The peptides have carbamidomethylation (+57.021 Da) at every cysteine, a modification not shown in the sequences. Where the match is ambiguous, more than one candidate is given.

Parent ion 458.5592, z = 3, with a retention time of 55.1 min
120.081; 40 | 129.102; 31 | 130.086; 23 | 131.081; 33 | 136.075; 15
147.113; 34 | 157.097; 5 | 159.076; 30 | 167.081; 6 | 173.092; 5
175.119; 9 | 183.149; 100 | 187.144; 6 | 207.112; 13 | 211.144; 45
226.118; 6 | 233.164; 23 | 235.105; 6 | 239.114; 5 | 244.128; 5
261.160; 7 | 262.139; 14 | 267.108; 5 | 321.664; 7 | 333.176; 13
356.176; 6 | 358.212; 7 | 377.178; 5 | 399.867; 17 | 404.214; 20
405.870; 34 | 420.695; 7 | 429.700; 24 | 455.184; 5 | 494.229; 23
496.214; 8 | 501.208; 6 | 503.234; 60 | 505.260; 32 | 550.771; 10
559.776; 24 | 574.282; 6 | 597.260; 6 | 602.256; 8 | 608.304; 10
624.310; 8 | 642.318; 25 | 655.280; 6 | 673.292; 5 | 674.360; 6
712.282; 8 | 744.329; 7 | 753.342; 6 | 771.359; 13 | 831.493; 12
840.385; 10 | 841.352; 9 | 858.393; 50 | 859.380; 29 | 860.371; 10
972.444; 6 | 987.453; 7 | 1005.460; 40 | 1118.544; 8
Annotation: 147.113 -> y1 +K | 262.139 -> y2 +D | 333.176 -> y3 +A | 404.214 -> y4 +A | 505.260 -> y5 +T | 642.318 -> y6 +H | 321.664 -> y6^2+ | 771.359 -> y7 +Q[+0.9840] | 858.393 -> y8 +S | 429.700 -> y8^2+ | 1005.460 -> y9 +F | 503.234 -> y9^2+ | 1118.544 -> y10 +L | 559.776 -> y10^2+ | 608.304 -> y11^2+ +P | 405.870 -> y11^3+ | 159.076 -> b2 +AS | 129.102 -> y1-H2O | 130.086 -> y1-NH3 | 244.128 -> y2-H2O | 624.310 -> y6-H2O | 377.178 -> y7-H2O^2+ | 840.385 -> y8-H2O | 420.695 -> y8-H2O^2+ | 987.453 -> y9-H2O | 494.229 -> y9-H2O^2+ | 550.771 -> y10-H2O^2+ | 131.081 -> a2 | 173.092 -> internal-TA | 183.149 -> internal-PL-CO | 207.112 -> internal-FS-CO | 211.144 -> internal-PL | 233.164 -> internal-LF-CO | 235.105 -> internal-FS | 239.114 -> internal-HT | 261.160 -> internal-LF | 267.108 -> internal-Q[+0.9840]H | 358.212 -> internal-PLF | 455.184 -> internal-SQ[+0.9840]HT | 501.208 -> internal-FSQ[+0.9840]H | 574.282 -> internal-PLFSQ[+0.9840] | 120.081 -> imm(F)
Top hit: ASPLFSQ[+0.9840]HTAADK - 99%
Formula: C60H92N16O21
Intensity explained: 82%
Bonds covered: 11 of 12
From protein: Pre-rRNA-processing protein TSR1 homolog (TSR1, Q2NL82)
Location: 625-637
Species: Homo sapiens

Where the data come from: Biological source: Homo sapiens. Sample conditions: run type: fraction series; strain: HEK293; material: cells; dose: 250 µg peptide; fraction: 06. The peptides come from proteins digested with trypsin. Spectra were acquired by HCD fragmentation.